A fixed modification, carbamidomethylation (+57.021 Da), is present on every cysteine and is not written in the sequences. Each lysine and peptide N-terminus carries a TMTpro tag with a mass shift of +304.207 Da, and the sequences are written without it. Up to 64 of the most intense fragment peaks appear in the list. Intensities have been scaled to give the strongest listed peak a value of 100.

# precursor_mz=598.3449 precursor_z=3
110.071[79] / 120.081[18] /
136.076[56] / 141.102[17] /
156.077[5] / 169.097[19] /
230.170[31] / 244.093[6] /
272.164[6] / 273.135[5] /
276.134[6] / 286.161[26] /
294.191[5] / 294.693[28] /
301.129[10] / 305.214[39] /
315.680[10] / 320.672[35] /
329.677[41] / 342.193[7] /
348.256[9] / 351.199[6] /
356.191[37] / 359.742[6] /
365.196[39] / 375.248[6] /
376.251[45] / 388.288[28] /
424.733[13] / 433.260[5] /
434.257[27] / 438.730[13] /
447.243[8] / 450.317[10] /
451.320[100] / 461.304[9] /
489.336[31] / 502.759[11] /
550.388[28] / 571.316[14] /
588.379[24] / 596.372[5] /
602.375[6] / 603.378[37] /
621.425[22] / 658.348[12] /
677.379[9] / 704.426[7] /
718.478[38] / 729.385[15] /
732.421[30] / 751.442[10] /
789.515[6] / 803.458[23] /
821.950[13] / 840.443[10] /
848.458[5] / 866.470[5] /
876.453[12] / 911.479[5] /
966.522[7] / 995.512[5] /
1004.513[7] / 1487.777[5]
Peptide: EHSAFQAPAVK
Chance of being right: 99%
PTMs: only the fixed ones
Theoretical neutral mass: 1792.0129 Da
Error: +0.0 ppm
Bond coverage: 10 of 10
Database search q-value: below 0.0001
Organism: Homo sapiens
Order taken from the database: none
Explained peaks:
- 110.071: Imm-H
- 120.081: Imm-F
- 141.102: int. AP-CO
- 169.097: int. AP
- 276.134: int. FQ
- 286.161: b2²⁺
- 305.214: cleaved tag
- 320.672: b3-H2O²⁺
- 329.677: b3²⁺
- 356.191: b4-H2O²⁺
- 359.742: y4²⁺
- 365.196: b4²⁺
- 434.257: b1
- 438.730: b5²⁺
- 451.320: y1
- 502.759: b6²⁺
- 550.388: y2
- 571.316: b2
- 621.425: y3
- 658.348: b3
- 718.478: y4
- 729.385: b4
- 789.515: y5
- 848.458: a5
- 876.453: b5
- 1004.513: b6
Probably mixed in: AINEAYKEDYHK [z=4] - b2 489.336, y2 588.379, b3 603.378, b4 732.421, y3 751.442, b5 803.458, y4 866.470, b6 966.522, y5 995.512

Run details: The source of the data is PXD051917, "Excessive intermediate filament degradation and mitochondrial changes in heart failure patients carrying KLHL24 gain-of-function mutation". The sample was prepared from Homo sapiens. The peptides result from digestion with trypsin. Recorded with HCD fragmentation (instrument: Orbitrap Exploris 480).